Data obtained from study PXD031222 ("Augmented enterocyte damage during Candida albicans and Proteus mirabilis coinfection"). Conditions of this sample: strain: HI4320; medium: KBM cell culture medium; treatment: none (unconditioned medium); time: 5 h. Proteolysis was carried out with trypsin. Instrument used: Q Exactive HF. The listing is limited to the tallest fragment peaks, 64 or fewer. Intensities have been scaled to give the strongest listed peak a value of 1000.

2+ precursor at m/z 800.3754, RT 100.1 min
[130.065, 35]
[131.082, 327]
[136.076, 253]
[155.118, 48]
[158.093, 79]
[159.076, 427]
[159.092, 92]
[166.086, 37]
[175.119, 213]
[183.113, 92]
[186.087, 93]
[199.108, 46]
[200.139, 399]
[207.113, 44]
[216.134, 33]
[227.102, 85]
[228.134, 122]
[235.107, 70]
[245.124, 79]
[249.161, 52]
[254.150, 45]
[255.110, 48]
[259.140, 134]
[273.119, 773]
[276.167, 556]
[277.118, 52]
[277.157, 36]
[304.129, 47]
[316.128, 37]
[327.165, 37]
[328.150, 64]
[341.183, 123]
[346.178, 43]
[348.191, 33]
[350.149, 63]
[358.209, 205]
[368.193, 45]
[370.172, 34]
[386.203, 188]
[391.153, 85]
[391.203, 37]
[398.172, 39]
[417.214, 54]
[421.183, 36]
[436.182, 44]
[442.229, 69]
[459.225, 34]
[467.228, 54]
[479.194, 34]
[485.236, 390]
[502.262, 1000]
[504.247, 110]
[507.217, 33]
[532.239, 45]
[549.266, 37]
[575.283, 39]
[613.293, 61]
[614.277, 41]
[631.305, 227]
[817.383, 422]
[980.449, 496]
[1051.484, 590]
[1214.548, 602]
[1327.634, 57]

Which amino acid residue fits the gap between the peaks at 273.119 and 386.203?
That is a gap of 113.084, so it matches leucine or isoleucine (L/I) (residue mass 113.084).

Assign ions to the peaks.
y1 +R (175.119), y2 +T (276.167), y4 +PE (502.262), y5 +E (631.305), y6 +W (817.383), y7 +Y (980.449), y8 +A (1051.484), y9 +Y (1214.548), y10 +I (1327.634), b2 +SA (159.076), b3 +N (273.119), b4 +I (386.203), b5 +Y (549.266), y1-17 (158.093), y2-17 (259.140), y4-17 (485.236), y5-18 (613.293), y5-17 (614.277), b3-18 (255.110), b4-18 (368.193), b5-17 (532.239), a2 (131.082), a3 (245.124), a4 (358.209), internal AN (186.087), internal EP-28 (199.108), internal NI-28 (200.139), internal YA-28 (207.113), internal EP (227.102), internal NI (228.134), internal YA (235.107), internal WE (316.128), internal PET (328.150), internal IYA (348.191), internal YW (350.149), internal YAY (398.172), internal YWE (479.194), Imm-Y (136.076), Imm-W (159.092)

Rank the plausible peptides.
SANIYAYWEPETR [99%]

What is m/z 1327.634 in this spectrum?
m/z 1327.634 is y10: the last 10 residues (IYAYWEPETR), charge 1+.